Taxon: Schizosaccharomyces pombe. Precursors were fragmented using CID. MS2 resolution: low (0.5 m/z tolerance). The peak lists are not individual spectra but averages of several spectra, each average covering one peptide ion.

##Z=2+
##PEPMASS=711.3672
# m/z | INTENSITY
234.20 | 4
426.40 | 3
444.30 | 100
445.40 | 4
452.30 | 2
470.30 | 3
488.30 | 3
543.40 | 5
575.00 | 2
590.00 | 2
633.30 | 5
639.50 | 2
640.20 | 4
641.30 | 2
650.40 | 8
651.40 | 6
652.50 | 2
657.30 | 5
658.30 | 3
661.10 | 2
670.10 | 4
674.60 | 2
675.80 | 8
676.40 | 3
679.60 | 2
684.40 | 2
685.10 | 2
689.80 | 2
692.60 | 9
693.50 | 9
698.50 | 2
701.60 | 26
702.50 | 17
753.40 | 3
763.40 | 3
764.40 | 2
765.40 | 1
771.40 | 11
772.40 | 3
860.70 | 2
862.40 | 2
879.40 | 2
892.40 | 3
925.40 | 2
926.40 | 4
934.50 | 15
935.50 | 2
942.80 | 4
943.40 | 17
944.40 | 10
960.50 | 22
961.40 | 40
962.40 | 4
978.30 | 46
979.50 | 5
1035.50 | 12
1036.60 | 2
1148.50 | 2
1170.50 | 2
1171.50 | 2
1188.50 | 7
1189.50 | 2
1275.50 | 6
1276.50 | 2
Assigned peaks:
* 234.20 = y2
* 444.30 = y4
* 445.40 = y4 iso1
* 470.30 = b5-H2O
* 488.30 = b5
* 543.40 = y5
* 633.30 = b6-H2O
* 657.30 = y6
* 658.30 = y6 iso1
* 753.40 = y7-H2O
* 771.40 = y7
* 772.40 = y7 iso1
* 862.40 = b8-NH3
* 879.40 = b8
* 934.50 = y8
* 935.50 = y8 iso1
* 960.50 = b9-H2O
* 961.40 = b9-NH3
* 962.40 = b9-NH3 iso1
* 978.30 = b9
* 1035.50 = y9
* 1036.60 = y9 iso1
* 1170.50 = b11-H2O
* 1188.50 = b11
* 1189.50 = b11 iso1
* 1275.50 = b12
* 1276.50 = b12 iso1
Assignment: GSELTYNNVPISK
Match probability: 99%
Chemical formula: C62H100N16O22; Explained intensity: 63%; Backbone bonds with an ion: 8 of 12; Protein's organism: Schizosaccharomyces pombe; Order taken from the database: G1-L4, P10-I11